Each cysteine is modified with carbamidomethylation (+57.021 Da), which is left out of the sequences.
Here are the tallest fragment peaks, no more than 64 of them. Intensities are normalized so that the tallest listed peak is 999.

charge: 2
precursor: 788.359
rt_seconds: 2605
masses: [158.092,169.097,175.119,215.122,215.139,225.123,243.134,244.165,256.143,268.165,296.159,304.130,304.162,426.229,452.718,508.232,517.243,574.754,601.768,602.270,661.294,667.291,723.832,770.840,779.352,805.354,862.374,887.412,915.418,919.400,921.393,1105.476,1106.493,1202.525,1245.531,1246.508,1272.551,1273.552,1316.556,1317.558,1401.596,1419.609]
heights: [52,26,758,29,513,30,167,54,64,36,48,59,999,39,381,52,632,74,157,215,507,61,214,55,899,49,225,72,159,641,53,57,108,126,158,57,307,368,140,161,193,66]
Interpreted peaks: y1 (175.119), y2 (304.162), y5 (661.294), y7(2+) (452.718), y8(2+) (517.243), y9(2+) (574.754), y11(2+) (667.291), y12(2+) (723.832), b2 (243.134), b8 (915.418), b11 (1272.551), b12 (1401.596), y1-17 (158.092), y7-17 (887.412), y8-18(2+) (508.232), y11-17 (1316.556), b2-18 (225.123), b3-18 (296.159), a2 (215.139), p-18(2+) (779.352), b11+i (1273.552), y11-17+i (1317.558)
Candidate: EIANDESRPMEER [0.99]
Mods: none; Calculated monoisotopic mass: 1574.6995 Da; From protein: Small ribosomal subunit protein uS14 (rpsN, Q5LW45); Location: 29-41; Species: Ruegeria pomeroyi; Residues the ladder does not order: A3-N4, S7-R8, P9-E11

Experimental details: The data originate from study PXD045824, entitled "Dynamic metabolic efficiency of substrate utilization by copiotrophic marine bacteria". The study covers Alteromonas macleodii and Ruegeria pomeroyi DSS-3. The sample: strain: DSS-3; material: cells; medium: acetate. Proteins were digested with trypsin. Which instrument? Orbitrap Fusion.